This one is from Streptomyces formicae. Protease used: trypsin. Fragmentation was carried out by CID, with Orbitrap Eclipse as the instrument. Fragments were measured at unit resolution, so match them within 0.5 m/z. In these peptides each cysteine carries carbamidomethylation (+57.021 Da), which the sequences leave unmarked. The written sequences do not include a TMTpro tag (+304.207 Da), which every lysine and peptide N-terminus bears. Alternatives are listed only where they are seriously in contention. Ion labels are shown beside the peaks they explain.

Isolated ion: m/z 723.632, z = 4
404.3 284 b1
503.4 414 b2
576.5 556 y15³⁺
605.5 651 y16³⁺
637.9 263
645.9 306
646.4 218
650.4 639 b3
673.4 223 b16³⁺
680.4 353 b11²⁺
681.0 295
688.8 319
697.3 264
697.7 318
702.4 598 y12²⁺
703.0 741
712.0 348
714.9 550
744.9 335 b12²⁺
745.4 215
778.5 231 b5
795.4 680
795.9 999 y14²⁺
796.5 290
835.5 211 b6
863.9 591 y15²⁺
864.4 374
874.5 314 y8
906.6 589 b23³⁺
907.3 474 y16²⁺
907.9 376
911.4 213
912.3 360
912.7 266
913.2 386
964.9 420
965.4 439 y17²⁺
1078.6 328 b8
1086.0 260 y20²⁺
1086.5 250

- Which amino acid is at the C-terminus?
  R, that is, arginine.

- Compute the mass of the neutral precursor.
  A neutral mass of 2890.499 Da follows from (m/z − 1.00728) × 4.

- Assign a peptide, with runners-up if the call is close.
  VVFAGGQDSHGELPYRPAAFLAER
ID confidence: 99%
Other possibilities: none

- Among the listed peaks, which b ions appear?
  b1, b2, b3, b5, b6, b8, b11, b12, b16 and b23.